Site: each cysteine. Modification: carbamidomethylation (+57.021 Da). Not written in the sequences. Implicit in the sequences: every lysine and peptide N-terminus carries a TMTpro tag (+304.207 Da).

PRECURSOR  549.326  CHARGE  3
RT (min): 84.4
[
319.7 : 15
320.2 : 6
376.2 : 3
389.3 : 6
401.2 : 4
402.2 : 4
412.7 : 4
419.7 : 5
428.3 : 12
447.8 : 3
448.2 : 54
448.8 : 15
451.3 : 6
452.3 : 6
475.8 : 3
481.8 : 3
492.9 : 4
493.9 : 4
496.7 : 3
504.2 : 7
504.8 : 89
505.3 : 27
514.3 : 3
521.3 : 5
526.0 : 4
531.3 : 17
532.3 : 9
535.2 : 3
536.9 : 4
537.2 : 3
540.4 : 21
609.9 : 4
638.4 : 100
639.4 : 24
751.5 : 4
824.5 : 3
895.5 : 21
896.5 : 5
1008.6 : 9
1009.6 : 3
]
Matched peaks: {"y6²⁺": 319.7, "y4": 428.3, "b6²⁺": 448.2, "y10²⁺ or b7²⁺": 504.8, "b9²⁺": 609.9, "y6 or b3": 638.4, "y7": 751.5, "b5": 824.5, "b6": 895.5, "b6 isotope": 896.5, "y10 or b7": 1008.6}
Sequence: VAYADALPLPGVR (99%)
PTMs: only the fixed ones; Elemental formula: C70[13C]7H125N17[15N]2O20; Monoisotopic mass: 1644.9524 Da; Matched intensity: 60%; Backbone bonds with an ion: 4 of 12; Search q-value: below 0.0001; Protein match: DUF1269 domain-containing protein (KY5_8066c, A0A291QNH1); Measured neutral mass: 1644.956 Da

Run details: Taxon: Streptomyces formicae. Sample conditions: material: whole-cell biomass; medium: SFM agar; time: 5 days growth. Proteins were proteolysed with trypsin. Instrument used: Orbitrap Eclipse. Fragmentation used: CID. Fragments were measured at unit resolution, so match them within 0.5 m/z.